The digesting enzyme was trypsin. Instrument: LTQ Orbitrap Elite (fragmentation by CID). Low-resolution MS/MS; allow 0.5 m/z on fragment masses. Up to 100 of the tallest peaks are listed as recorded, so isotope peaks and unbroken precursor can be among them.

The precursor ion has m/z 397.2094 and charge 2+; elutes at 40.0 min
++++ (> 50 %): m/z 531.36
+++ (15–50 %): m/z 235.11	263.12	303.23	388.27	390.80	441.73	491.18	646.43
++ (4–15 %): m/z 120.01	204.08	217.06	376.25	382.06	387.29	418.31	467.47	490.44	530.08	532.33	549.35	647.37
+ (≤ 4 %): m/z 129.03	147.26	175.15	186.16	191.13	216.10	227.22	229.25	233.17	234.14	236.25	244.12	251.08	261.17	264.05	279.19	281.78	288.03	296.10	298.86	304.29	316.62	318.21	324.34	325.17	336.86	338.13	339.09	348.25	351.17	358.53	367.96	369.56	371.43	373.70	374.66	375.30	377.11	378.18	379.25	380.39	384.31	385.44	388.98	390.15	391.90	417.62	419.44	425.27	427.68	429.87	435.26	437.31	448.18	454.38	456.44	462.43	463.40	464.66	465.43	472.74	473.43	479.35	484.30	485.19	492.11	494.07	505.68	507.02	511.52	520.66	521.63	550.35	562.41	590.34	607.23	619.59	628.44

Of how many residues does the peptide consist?
Residue count: 7.

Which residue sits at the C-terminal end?
Lysine (K).

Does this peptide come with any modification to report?
Negative.

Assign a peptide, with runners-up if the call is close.
1. FDLDVGK (high, 99%)

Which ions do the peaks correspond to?
ion	m/z
y2	204.08
a2	235.11
b2	263.12
y3	303.23
b3	376.25
b3 isotope	377.11
parent-H2O^2	388.27
y4	418.31
y4 isotope	419.44
b4	491.18
b4 isotope	492.11
y5	531.36
y5 isotope	532.33
b5	590.34
y6	646.43
b6	647.37

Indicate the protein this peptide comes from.
Thiosulfohydrolase SoxB (A0A1V0PKV9), residues 334 to 340 (shared; other genes: 6).